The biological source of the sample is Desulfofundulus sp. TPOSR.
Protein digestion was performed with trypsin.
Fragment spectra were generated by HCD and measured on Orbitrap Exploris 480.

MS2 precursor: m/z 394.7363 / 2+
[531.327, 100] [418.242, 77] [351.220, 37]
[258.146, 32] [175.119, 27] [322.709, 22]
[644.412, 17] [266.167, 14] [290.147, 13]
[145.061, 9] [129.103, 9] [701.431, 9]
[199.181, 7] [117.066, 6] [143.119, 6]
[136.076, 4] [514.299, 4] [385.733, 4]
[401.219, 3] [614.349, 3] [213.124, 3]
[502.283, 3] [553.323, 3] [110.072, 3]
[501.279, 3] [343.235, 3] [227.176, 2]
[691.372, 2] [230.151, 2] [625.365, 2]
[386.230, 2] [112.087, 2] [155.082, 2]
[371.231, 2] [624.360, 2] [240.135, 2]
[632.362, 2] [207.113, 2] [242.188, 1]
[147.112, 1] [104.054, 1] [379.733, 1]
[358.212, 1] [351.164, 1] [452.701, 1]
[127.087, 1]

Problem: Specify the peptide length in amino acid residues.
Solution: Number of residues: 7.

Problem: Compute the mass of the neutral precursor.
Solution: It comes to 787.458 Da, via (m/z − 1.00728) × 2.

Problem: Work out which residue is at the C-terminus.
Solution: R = arginine.

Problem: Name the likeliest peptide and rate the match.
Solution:
  SGLIKDR: firm

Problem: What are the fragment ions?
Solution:
mz,ion
112.087,R-NH3 immonium
117.066,a2
145.061,b2
175.119,y1
199.181,internal LI-CO
227.176,internal LI
230.151,a3
240.135,b3-H2O
242.188,internal IK
258.146,b3
266.167,y4 2+
290.147,y2
322.709,y5 2+
343.235,a4
351.220,y6 2+
371.231,b4
385.733,p-H2O 2+
401.219,y3-NH3
418.242,y3
514.299,y4-NH3
531.327,y4
614.349,b6
644.412,y5
701.431,y6

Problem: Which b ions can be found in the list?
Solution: b2, b3, b4 and b6.

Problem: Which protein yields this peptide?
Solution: Precorrin-8X methylmutase /cobalt-precorrin 8 methylmutase (SAMN02745219_00947, A0A1M6DKG9, Desulfofundulus thermosubterraneus), residues 81 to 87.

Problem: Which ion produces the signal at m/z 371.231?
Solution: The signal at m/z 371.231 corresponds to b4, namely the first 4 residues (SGLI), charge 1+.

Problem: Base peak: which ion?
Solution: The peak at m/z 531.327 is the ion y4, which here means the last 4 residues (IKDR), charge 1+.